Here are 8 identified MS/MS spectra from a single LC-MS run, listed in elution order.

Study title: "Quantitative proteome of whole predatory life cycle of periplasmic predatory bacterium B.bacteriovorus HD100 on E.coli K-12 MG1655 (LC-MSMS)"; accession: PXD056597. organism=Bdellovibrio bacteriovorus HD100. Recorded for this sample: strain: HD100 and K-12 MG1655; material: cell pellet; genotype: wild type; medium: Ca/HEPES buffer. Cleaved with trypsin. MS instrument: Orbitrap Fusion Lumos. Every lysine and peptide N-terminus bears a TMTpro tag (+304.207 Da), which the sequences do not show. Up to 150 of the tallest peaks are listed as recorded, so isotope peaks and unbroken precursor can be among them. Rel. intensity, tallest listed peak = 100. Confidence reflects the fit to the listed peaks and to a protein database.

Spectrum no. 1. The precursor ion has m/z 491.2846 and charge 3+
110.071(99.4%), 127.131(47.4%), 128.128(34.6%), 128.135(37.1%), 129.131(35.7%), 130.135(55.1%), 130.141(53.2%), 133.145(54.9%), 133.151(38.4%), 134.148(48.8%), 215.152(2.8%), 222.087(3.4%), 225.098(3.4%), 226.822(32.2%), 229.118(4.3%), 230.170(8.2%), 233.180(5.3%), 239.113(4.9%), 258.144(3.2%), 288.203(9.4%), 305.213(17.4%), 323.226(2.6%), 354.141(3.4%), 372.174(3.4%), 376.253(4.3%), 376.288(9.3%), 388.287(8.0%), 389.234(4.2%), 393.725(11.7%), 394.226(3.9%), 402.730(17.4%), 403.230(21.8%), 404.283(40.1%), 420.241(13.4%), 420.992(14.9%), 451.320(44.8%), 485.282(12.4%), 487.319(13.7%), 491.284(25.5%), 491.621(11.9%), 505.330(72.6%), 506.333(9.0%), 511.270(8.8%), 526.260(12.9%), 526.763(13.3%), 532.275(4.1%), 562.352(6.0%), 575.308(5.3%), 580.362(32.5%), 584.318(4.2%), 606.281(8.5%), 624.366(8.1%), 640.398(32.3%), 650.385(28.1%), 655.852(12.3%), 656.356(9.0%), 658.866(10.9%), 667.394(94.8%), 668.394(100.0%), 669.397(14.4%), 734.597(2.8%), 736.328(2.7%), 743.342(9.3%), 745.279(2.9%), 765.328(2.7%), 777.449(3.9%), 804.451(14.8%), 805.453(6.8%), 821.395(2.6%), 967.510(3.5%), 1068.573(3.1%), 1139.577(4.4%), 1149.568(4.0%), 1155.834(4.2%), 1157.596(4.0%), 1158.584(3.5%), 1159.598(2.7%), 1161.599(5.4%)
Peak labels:
451.320: y1 +K
580.362: y2 +E
667.394: y3 +S
804.451: y4 +H
402.730: y4++
967.510: y5 +Y
1068.573: y6 +T
404.283: b1 +V
505.330: b2 +T
668.394: b3 +Y
403.230: b4++ +H
511.270: b6++ +SE
562.352: y2-H2O
393.725: y4-H2O++
487.319: b2-H2O
650.385: b3-H2O
376.288: a1
640.398: a3
485.282: precursor-H2O+++
491.284: precursor+++
225.098: int HS
354.141: int HSE
110.071: imm. H
305.213: whole tag
127.131: reporter ion
128.128: reporter ion
128.135: reporter ion
129.131: reporter ion
130.135: reporter ion
130.141: reporter ion
133.145: reporter ion
133.151: reporter ion
134.148: reporter ion
394.226: y4-H2O++ M+1
491.621: precursor+++ M+1
506.333: b2 M+1
669.397: b3 M+1
805.453: y4 M+1
First choice: VTYHSEK [0.99]
Elemental formula: C54[13C]14H108N12[15N]4O19
Stretches of unproven order: none

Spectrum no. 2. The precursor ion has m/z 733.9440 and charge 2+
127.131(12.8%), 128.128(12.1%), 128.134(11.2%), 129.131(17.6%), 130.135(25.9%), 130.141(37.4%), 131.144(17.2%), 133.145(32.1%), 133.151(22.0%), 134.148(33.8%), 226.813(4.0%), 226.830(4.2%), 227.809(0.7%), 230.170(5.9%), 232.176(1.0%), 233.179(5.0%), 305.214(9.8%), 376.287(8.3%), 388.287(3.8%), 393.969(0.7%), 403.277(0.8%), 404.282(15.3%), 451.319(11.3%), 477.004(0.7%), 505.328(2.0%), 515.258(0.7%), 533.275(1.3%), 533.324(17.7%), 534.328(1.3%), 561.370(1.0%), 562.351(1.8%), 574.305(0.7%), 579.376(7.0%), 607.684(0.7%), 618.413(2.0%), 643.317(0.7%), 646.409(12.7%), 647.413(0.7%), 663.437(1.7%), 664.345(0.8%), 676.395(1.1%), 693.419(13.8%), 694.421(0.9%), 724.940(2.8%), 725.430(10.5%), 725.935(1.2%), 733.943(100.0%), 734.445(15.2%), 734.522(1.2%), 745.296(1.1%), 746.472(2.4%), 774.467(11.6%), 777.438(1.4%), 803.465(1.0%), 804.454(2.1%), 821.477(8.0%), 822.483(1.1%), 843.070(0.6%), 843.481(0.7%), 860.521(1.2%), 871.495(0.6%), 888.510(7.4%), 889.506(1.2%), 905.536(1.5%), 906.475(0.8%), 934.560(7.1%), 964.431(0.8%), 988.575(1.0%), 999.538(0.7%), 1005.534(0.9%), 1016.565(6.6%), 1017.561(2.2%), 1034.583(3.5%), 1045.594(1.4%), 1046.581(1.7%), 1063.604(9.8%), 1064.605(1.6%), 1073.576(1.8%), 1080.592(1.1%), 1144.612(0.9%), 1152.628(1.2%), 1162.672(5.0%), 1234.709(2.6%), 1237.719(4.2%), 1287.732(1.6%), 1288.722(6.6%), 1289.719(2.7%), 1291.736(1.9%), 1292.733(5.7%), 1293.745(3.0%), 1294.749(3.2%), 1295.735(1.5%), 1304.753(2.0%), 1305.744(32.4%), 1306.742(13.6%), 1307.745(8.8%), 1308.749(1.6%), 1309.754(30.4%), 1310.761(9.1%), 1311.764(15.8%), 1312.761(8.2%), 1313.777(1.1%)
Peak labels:
451.319: y1 +K
579.376: y2 +Q
693.419: y3 +N
821.477: y4 +Q
934.560: y5 +L
1063.604: y6 +E
404.282: b1 +V
533.324: b2 +E
646.409: b3 +L
774.467: b4 +Q
888.510: b5 +N
1016.565: b6 +Q
561.370: y2-H2O
562.351: y2-NH3
676.395: y3-NH3
803.465: y4-H2O
804.454: y4-NH3
1045.594: y6-H2O
1046.581: y6-NH3
999.538: b6-NH3
376.287: a1
505.328: a2
618.413: a3
746.472: a4
988.575: a6
724.940: precursor-H2O++
725.430: precursor-NH3++
733.943: precursor++
305.214: whole tag
127.131: reporter ion
128.128: reporter ion
128.134: reporter ion
129.131: reporter ion
130.135: reporter ion
130.141: reporter ion
131.144: reporter ion
133.145: reporter ion
133.151: reporter ion
134.148: reporter ion
534.328: b2 M+1
647.413: b3 M+1
694.421: y3 M+1
725.935: precursor-NH3++ M+1
734.445: precursor++ M+1
822.483: y4 M+1
889.506: b5 M+1
1017.561: b6 M+1
1064.605: y6 M+1
First choice: VELQNQK [0.99]
Elemental formula: C52[13C]14H113N13[15N]4O19
Stretches of unproven order: none

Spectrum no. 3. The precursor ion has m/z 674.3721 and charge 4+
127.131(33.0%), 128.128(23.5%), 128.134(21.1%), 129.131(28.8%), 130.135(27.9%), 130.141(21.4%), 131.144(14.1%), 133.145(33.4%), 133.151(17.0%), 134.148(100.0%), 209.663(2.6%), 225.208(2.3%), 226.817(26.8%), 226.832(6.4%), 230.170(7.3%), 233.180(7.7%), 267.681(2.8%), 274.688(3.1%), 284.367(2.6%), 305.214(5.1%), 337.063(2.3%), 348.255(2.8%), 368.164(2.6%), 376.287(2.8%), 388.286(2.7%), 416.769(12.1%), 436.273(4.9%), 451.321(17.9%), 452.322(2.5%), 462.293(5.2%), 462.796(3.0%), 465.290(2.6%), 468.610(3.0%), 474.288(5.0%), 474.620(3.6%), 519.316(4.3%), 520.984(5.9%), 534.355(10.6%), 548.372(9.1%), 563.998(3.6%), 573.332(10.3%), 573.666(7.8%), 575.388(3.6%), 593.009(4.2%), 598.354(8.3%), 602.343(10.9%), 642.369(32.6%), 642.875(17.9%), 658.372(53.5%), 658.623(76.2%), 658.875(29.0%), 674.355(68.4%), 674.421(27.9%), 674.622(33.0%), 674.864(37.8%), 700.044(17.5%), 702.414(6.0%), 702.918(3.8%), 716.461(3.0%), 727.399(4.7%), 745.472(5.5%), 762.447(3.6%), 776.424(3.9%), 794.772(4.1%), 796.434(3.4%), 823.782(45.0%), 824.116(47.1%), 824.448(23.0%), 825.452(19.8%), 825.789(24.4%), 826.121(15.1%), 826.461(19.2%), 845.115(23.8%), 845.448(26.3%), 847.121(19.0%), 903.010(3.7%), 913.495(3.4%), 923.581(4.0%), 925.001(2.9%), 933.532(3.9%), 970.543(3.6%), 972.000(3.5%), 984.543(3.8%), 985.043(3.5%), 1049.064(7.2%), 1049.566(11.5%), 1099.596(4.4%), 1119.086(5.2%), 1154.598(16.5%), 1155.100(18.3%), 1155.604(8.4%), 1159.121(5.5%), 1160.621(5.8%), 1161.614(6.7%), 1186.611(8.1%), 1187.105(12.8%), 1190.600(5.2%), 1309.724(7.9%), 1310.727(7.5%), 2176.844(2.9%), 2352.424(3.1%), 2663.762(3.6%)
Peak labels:
451.321: y1 +K
598.354: y2 +M[+15.9949]
727.399: y3 +E
923.581: b3 +KAD
462.293: b3++
519.316: b4++ +N
436.273: b6+++ +IR
474.288: b7+++ +N
573.332: b10+++ +PAE
903.010: b11++ +S
602.343: b11+++
984.543: b12++ +Y
1049.064: b13++ +E
534.355: y2-CH4SO
826.461: y4-CH4SO
913.495: y5-CH4SO
702.414: b7-NH3++
658.372: precursor-CH4SO++++
305.214: whole tag
127.131: reporter ion
128.128: reporter ion
128.134: reporter ion
129.131: reporter ion
130.135: reporter ion
130.141: reporter ion
131.144: reporter ion
133.145: reporter ion
133.151: reporter ion
134.148: reporter ion
452.322: y1 M+1
462.796: b3++ M+1
474.620: b7+++ M+1
573.666: b10+++ M+1
658.623: precursor-CH4SO++++ M+1
658.875: precursor-CH4SO++++ M+2
702.918: b7-NH3++ M+1
985.043: b12++ M+1
1049.566: b13++ M+1
First choice: KADNIRNPAESYEM[+15.9949]K [0.99]
Elemental formula: C98[13C]21H195N25[15N]6O36S
Stretches of unproven order: K1-D3, I5-R6, P8-E10

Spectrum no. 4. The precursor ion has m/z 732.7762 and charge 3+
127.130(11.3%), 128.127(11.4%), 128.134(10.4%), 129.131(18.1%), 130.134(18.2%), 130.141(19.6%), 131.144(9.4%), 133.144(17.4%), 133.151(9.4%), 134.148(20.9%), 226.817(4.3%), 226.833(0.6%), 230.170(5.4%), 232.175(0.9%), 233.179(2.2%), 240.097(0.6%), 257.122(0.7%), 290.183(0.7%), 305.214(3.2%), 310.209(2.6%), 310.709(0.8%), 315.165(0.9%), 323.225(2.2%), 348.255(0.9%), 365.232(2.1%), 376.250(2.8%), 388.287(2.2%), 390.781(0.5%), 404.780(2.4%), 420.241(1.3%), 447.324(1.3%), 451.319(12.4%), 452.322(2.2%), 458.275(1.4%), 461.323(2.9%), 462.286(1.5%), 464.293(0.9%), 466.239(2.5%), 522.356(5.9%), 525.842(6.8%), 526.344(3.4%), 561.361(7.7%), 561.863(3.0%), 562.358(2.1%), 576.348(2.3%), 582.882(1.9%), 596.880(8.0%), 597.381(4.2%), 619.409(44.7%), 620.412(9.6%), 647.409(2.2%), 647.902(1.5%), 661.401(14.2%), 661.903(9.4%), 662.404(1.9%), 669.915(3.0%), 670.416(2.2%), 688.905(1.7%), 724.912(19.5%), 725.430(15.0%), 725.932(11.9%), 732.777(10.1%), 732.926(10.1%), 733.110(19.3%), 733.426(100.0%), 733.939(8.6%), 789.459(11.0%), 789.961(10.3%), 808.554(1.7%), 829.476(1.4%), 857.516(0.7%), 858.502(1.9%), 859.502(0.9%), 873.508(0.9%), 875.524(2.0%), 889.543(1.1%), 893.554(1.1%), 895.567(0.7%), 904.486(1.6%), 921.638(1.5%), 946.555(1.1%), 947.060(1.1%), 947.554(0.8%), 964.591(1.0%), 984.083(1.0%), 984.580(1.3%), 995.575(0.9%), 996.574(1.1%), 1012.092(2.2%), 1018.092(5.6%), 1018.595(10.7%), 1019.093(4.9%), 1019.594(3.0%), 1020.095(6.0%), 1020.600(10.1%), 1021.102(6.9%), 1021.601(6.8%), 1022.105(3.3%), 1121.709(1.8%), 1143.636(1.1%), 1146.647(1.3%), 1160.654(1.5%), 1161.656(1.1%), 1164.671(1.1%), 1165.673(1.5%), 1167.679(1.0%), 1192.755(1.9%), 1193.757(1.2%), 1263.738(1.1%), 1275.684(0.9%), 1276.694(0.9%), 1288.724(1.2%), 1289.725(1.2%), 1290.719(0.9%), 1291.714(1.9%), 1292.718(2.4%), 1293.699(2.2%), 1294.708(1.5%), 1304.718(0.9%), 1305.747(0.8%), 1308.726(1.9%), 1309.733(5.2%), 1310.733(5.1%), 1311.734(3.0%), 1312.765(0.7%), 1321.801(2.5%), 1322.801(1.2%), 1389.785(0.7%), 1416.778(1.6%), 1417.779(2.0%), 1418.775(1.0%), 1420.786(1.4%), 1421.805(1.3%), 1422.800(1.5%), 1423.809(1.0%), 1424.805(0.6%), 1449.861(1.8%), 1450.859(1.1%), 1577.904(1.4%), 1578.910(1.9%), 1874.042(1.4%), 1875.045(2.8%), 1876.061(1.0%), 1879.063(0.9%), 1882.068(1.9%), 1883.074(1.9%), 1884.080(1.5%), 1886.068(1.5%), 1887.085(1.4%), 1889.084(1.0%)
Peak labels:
451.319: y1 +K
522.356: y2 +A
619.409: y3 +P
310.209: y3++
875.524: y5 +QQ
1146.647: y8 +AAE
1275.684: y9 +E
376.250: b1 +A
808.554: b2 +K
404.780: b2++
921.638: b3 +I
461.323: b3++
525.842: b4++ +E
1121.709: b5 +A
561.361: b5++
1192.755: b6 +A
596.880: b6++
1321.801: b7 +E
661.401: b7++
1449.861: b8 +Q
725.430: b8++
1577.904: b9 +Q
789.459: b9++
873.508: b11++ +PA
858.502: y5-NH3
829.476: b10-NH3++
348.255: a1
732.777: precursor+++
257.122: int QQ
305.214: whole tag
127.130: reporter ion
128.127: reporter ion
128.134: reporter ion
129.131: reporter ion
130.134: reporter ion
130.141: reporter ion
131.144: reporter ion
133.144: reporter ion
133.151: reporter ion
134.148: reporter ion
310.709: y3++ M+1
452.322: y1 M+1
526.344: b4++ M+1
561.863: b5++ M+1
597.381: b6++ M+1
620.412: y3 M+1
661.903: b7++ M+1
662.404: b7++ M+2
725.932: b8++ M+1
733.110: precursor+++ M+1
789.961: b9++ M+1
859.502: y5-NH3 M+1
1193.757: b6 M+1
1276.694: y9 M+1
1322.801: b7 M+1
1450.859: b8 M+1
1578.910: b9 M+1
First choice: AKIEAAEQQPAK [0.99]
Elemental formula: C79[13C]21H169N19[15N]6O28
Stretches of unproven order: none

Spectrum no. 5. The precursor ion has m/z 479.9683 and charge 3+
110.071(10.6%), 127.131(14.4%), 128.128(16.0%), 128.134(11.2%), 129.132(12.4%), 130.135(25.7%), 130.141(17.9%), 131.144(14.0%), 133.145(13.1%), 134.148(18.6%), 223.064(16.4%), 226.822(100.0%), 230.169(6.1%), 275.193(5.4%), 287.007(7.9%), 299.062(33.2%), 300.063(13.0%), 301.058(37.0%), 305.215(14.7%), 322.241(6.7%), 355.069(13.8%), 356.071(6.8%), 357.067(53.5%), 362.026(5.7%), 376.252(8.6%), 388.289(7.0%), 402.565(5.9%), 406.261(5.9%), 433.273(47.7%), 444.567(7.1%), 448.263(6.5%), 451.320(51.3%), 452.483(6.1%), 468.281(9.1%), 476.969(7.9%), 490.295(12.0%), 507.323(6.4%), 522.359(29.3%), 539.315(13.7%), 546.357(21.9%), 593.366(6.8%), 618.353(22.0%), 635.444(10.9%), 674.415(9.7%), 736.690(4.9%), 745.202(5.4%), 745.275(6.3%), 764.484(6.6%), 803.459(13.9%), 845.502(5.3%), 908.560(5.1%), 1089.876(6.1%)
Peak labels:
451.320: y1 +K
522.359: y2 +A
635.444: y3 +L
764.484: y4 +E
433.273: b1 +Q
546.357: b2 +I
674.415: b3 +Q
803.459: b4 +E
305.215: whole tag
127.131: reporter ion
128.128: reporter ion
128.134: reporter ion
129.132: reporter ion
130.135: reporter ion
130.141: reporter ion
131.144: reporter ion
133.145: reporter ion
134.148: reporter ion
First choice: QIQELAK [0.99]
Elemental formula: C52[13C]14H114N12[15N]4O18
Stretches of unproven order: none

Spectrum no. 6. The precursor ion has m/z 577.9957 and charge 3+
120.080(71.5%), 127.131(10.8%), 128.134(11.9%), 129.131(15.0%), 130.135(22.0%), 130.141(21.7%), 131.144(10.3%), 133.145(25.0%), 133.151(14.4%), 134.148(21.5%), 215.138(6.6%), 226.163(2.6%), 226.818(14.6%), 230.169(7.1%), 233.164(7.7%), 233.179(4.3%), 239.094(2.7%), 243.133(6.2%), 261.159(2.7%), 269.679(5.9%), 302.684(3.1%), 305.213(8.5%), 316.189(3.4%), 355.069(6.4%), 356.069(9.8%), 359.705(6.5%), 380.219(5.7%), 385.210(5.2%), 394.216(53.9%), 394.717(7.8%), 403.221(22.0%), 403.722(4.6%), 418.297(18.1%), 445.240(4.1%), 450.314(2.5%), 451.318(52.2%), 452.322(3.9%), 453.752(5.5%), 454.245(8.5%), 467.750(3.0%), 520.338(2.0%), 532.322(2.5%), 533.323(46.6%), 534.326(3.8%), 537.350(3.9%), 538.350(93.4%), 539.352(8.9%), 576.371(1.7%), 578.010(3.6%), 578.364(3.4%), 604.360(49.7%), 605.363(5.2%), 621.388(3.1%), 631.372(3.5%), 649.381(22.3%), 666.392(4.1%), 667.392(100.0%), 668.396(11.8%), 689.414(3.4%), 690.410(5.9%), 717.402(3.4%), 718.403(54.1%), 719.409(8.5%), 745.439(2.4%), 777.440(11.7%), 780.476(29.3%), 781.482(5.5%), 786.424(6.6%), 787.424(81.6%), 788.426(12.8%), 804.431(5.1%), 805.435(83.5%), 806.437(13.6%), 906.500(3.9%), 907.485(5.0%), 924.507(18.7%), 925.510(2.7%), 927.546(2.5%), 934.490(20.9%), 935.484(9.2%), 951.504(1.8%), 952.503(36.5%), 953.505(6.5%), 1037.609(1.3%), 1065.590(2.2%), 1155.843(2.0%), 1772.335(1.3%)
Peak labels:
451.318: y1 +K
226.163: y1++
538.350: y2 +S
269.679: y2++
667.392: y3 +E
780.476: y4 +I
927.546: y5 +F
418.297: b1 +L
533.323: b2 +D
604.360: b3 +A
718.403: b4 +N
805.435: b5 +S
952.503: b6 +F
1065.590: b7 +I
520.338: y2-H2O
649.381: y3-H2O
787.424: b5-H2O
934.490: b6-H2O
576.371: a3
690.410: a4
777.440: a5
924.507: a6
215.138: int IE-CO
233.164: int FI-CO
243.133: int IE
261.159: int FI
120.080: imm. F
305.213: whole tag
127.131: reporter ion
128.134: reporter ion
129.131: reporter ion
130.135: reporter ion
130.141: reporter ion
131.144: reporter ion
133.145: reporter ion
133.151: reporter ion
134.148: reporter ion
452.322: y1 M+1
534.326: b2 M+1
539.352: y2 M+1
605.363: b3 M+1
668.396: y3 M+1
719.409: b4 M+1
781.482: y4 M+1
788.426: b5-H2O M+1
806.437: b5 M+1
925.510: a6 M+1
953.505: b6 M+1
First choice: LDANSFIESK [0.99]
Elemental formula: C65[13C]14H128N14[15N]4O24
Stretches of unproven order: none

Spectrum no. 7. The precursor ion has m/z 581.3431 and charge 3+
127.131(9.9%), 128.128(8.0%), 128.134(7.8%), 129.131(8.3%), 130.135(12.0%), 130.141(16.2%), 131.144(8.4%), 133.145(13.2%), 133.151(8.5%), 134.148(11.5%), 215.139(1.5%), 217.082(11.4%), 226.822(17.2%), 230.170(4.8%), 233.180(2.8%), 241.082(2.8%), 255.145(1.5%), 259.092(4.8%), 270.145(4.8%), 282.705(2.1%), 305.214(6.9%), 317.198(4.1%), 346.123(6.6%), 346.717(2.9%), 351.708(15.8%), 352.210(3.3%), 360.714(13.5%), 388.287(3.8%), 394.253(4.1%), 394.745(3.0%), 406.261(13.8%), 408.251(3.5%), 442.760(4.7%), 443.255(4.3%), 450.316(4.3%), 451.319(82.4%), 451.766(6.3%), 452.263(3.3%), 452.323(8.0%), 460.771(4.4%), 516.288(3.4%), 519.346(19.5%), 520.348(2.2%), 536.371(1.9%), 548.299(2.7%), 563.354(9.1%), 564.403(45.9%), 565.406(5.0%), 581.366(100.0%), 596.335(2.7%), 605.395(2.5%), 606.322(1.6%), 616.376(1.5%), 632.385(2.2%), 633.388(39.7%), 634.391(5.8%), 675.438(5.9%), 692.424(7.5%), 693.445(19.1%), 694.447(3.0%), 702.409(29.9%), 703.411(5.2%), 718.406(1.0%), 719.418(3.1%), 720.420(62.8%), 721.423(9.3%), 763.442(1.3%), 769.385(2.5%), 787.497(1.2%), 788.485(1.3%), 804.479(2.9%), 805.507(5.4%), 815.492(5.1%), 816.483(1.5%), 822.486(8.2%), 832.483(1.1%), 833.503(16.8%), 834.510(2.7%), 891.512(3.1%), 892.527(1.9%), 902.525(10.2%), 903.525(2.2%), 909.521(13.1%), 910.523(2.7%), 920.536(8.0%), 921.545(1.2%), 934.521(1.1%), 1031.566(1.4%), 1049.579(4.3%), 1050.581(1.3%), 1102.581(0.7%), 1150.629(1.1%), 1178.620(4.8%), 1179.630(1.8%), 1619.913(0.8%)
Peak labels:
451.319: y1 +K
564.403: y2 +L
282.705: y2++
693.445: y3 +E
822.486: y4 +E
909.521: y5 +S
406.261: b1 +T
519.346: b2 +L
633.388: b3 +N
720.420: b4 +S
833.503: b5 +L
920.536: b6 +S
1049.579: b7 +E
1178.620: b8 +E
675.438: y3-H2O
804.479: y4-H2O
891.512: y5-H2O
702.409: b4-H2O
815.492: b5-H2O
816.483: b5-NH3
902.525: b6-H2O
1031.566: b7-H2O
605.395: a3
692.424: a4
805.507: a5
1150.629: a8
217.082: int SE
241.082: int EE-H2O
259.092: int EE
346.123: int SEE
305.214: whole tag
127.131: reporter ion
128.128: reporter ion
128.134: reporter ion
129.131: reporter ion
130.135: reporter ion
130.141: reporter ion
131.144: reporter ion
133.145: reporter ion
133.151: reporter ion
134.148: reporter ion
452.323: y1 M+1
520.348: b2 M+1
565.406: y2 M+1
634.391: b3 M+1
694.447: y3 M+1
703.411: b4-H2O M+1
721.423: b4 M+1
834.510: b5 M+1
903.525: b6-H2O M+1
910.523: y5 M+1
921.545: b6 M+1
1050.581: b7 M+1
1179.630: b8 M+1
First choice: TLNSLSEELK [0.99]
Elemental formula: C64[13C]14H134N14[15N]4O25
Stretches of unproven order: none

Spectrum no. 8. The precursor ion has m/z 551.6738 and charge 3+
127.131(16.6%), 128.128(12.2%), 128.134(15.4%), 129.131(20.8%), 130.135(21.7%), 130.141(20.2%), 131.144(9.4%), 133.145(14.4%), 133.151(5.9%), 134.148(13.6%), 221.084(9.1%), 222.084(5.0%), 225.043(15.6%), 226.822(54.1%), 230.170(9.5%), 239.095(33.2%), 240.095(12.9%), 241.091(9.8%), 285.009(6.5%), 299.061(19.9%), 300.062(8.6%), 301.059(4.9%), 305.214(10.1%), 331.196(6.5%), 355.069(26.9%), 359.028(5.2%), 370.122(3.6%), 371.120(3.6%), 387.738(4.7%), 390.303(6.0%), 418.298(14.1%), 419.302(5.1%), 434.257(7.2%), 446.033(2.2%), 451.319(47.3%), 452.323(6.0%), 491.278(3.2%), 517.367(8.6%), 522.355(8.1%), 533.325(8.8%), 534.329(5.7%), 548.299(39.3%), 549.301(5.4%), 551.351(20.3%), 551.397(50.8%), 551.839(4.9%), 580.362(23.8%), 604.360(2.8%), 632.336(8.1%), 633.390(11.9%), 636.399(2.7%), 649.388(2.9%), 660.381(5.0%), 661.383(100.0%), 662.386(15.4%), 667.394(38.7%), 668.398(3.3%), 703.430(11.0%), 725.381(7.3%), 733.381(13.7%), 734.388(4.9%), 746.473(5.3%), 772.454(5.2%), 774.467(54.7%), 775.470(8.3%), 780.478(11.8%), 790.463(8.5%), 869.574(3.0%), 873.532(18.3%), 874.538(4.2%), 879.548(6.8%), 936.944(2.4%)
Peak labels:
451.319: y1 +K
580.362: y2 +E
667.394: y3 +S
780.478: y4 +L
879.548: y5 +V
434.257: b1 +E
548.299: b2 +N
661.383: b3 +L
774.467: b4 +I
873.532: b5 +V
649.388: y3-H2O
633.390: a3
746.473: a4
305.214: whole tag
127.131: reporter ion
128.128: reporter ion
128.134: reporter ion
129.131: reporter ion
130.135: reporter ion
130.141: reporter ion
131.144: reporter ion
133.145: reporter ion
133.151: reporter ion
134.148: reporter ion
452.323: y1 M+1
549.301: b2 M+1
662.386: b3 M+1
668.398: y3 M+1
775.470: b4 M+1
874.538: b5 M+1
First choice: ENLIVLSEK [0.99]
Elemental formula: C62[13C]14H131N13[15N]4O22
Stretches of unproven order: none